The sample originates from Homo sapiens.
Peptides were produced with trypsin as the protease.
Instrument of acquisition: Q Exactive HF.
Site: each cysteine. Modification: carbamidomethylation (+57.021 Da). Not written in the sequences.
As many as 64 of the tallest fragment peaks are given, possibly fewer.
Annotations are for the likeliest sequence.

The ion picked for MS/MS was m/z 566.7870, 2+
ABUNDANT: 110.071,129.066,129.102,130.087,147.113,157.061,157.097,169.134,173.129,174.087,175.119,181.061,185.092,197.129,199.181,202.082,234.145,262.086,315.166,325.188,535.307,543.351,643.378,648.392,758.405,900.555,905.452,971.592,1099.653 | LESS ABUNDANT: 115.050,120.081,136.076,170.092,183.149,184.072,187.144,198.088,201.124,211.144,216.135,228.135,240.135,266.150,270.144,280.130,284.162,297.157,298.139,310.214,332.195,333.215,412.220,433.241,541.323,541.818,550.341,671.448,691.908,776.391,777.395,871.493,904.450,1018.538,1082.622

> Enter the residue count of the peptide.
10 amino acid residues.

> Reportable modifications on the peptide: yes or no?
Yes. On the peptide: oxidation on M2.

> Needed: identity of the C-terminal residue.
K (lysine).

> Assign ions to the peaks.
147.113 [y1 +K] | 332.195 [y3 +GQ] | 433.241 [y4 +T] | 643.378 [y6 +PI] | 758.405 [y7 +D] | 871.493 [y8 +L] | 262.086 [b2 +NM[Oxidation]] | 129.102 [y1-H2O] | 130.087 [y1-NH3] | 315.166 [y3-NH3] | 198.088 [b2-CH4SO]

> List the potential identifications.
NM[Oxidation]LDPITGQK (confident)

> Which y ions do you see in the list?
y1, y3, y4, y6, y7 and y8.

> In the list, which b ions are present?
b2.